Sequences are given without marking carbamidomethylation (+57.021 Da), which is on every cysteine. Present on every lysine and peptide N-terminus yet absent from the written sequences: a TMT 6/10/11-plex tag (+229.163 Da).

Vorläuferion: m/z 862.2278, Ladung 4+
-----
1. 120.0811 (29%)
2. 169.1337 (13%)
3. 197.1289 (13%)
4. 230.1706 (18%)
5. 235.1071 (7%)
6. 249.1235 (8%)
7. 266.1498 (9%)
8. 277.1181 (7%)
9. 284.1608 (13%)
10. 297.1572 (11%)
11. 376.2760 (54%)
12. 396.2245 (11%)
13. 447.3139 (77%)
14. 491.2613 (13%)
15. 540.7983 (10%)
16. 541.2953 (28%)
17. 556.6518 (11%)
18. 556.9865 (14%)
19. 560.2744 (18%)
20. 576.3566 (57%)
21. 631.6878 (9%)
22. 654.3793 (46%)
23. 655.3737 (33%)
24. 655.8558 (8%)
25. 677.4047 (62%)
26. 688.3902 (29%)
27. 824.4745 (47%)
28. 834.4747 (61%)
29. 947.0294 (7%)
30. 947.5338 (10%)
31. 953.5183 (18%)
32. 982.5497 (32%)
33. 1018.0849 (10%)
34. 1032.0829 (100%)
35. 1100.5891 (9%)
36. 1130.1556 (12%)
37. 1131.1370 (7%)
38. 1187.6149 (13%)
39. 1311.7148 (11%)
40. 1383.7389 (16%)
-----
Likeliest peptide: SSHLPTEVTEKPQAVPVSFEFTEAK
How sure: high, 99%
Not ruled out: nothing close
Mods: only the fixed ones | Precursor error: +2.1 ppm | Explained intensity: 96% | Protein match: Microtubule-associated protein 1B (Map1b, P15205) | Observed mass: 3444.882 Da | Order not fixed by the main ion series: S1-H3, P5-E7, T9-K11, P12-Q13, P16-V17
Annotation: 376.2760 = y1; 447.3139 = y2; 576.3566 = y3; 677.4047 = y4; 824.4745 = y5; 953.5183 = y6; 1100.5891 = y7; 1187.6149 = y8; 1383.7389 = y10; 541.2953 = b3; 654.3793 = b4; 491.2613 = b7++; 540.7983 = b8++; 834.4747 = b11++; 556.6518 = b11+++; 947.0294 = b13++; 631.6878 = b13+++; 982.5497 = b14++; 655.3737 = b14+++; 1032.0829 = b15++; 688.3902 = b15+++; 1311.7148 = b20++; 169.1337 = internal VP-CO; 197.1289 = internal VP; 235.1071 = internal SF; 249.1235 = internal FT; 266.1498 = internal PVS-H2O; 277.1181 = internal FE; 284.1608 = internal PVS; 297.1572 = internal PQA; 396.2245 = internal PQAV; 560.2744 = internal PVSFE; 120.0811 = immonium F; 230.1706 = tag ion; 556.9865 = b11+++ iso1; 947.5338 = b13++ iso1

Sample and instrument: Origin (species): Rattus norvegicus. Conditions of this sample: material: adenohypophysis; multiplexed conditions: negative control and GnRH (gonadorelin) treated. Digest: trypsin. Acquisition details: instrument Q Exactive HF, fragmentation HCD.